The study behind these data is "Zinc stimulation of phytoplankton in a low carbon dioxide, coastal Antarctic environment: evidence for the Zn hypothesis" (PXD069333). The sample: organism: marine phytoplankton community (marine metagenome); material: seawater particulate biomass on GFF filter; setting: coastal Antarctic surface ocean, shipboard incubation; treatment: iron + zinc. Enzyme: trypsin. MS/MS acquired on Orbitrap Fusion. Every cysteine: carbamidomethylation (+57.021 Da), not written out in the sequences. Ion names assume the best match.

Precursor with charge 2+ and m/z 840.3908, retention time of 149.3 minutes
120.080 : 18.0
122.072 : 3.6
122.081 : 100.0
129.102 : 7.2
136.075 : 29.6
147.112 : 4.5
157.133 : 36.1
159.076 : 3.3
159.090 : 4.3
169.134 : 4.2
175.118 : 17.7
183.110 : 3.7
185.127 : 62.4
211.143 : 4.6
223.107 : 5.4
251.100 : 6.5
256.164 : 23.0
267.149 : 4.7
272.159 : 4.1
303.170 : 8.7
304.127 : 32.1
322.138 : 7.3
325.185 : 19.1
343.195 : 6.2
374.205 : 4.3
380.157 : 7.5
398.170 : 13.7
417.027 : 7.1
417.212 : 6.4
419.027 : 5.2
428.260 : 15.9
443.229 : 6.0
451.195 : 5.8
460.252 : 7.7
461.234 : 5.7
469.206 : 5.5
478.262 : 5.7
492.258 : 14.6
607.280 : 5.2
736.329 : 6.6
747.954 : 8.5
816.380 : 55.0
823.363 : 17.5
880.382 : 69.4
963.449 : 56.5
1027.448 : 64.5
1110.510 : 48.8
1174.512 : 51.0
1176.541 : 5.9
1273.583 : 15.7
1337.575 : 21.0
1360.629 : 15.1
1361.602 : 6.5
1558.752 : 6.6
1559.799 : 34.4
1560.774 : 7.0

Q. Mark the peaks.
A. y1 +R = 175.12, y4 +AM(+15.99)V = 492.26, y5 +D = 607.28, y6 +E = 736.33, y7 +S = 823.36, y8 +G = 880.38, y9 +F = 1027.45, y10 +F = 1174.51, y11 +Y = 1337.58, b2 +AL = 185.13, b3 +A = 256.16, b4 +S = 343.20, y4-CH4SO = 428.26, y8-CH4SO = 816.38, y9-CH4SO = 963.45, y10-CH4SO = 1110.51, y11-CH4SO = 1273.58, b4-H2O = 325.19, a2 = 157.13, internal AS = 159.08, internal SY-CO = 223.11, internal SY = 251.10, internal LAS = 272.16, internal ASY-H2O = 304.13, internal ASY = 322.14, internal SYF-H2O = 380.16, internal SYF = 398.17, internal ASYF = 469.21, immonium F = 120.08, immonium Y = 136.08

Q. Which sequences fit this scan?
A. {"ALASYFFGSEDAM(+15.99)VR": 0.99}

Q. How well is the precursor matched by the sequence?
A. Calculation gives m/z 840.3903, hence an error of +0.6 ppm.

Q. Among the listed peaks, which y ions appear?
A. y1, y4, y5, y6, y7, y8, y9, y10 and y11.

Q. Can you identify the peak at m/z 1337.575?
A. The signal at m/z 1337.575 corresponds to y11, namely the last 11 residues (YFFGSEDAMVR), charge 1+.

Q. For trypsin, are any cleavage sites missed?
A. Count: 0.